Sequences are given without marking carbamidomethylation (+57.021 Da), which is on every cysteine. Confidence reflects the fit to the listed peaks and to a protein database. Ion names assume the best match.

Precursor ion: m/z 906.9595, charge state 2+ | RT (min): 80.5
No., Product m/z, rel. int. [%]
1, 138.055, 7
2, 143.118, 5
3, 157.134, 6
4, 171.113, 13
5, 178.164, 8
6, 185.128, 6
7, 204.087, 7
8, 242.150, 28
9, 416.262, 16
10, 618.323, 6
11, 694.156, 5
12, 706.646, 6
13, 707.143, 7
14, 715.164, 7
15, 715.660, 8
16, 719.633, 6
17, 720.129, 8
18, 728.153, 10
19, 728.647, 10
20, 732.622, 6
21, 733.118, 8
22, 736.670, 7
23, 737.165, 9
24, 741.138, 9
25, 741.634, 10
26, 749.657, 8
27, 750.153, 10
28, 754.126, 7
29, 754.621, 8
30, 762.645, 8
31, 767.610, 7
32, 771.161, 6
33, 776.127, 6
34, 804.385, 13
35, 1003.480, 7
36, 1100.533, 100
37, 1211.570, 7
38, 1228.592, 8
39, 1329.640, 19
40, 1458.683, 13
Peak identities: y4+ 416.262, y6+ 618.323, y8+ 804.385, y10+ 1003.480, y11+ 1100.533, y12+ 1228.592, y13+ 1329.640, y14+ 1458.683, b2+ 171.113, b3+ 242.150, y12-NH3+ 1211.570, a2+ 143.118, internal AI-CO 157.134, internal AI 185.128
Candidate: AVAIETQPAQGESDAVAR
P(correct): 99%
Monoisotopic mass: 1811.9014 Da
Precursor error: +1.7 ppm
Share of listed intensity explained: 55%
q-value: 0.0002
Source protein: Microtubule-associated protein 6 (Map6, Q7TSJ2)
Protein's organism: Mus musculus
Residues the ladder does not order: A1-V2, A9-Q10, G11-E12, S13-D14, A15-R18

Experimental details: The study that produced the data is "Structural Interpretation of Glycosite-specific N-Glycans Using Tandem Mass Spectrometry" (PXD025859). The sample: organism: Mus musculus; material: brain; treatment: untreated; extract: C18 desalting, MAX then HILIC glycopeptide enrichment. Proteolysis: trypsin. Note that the data were acquired on Orbitrap Fusion Lumos with HCD fragmentation.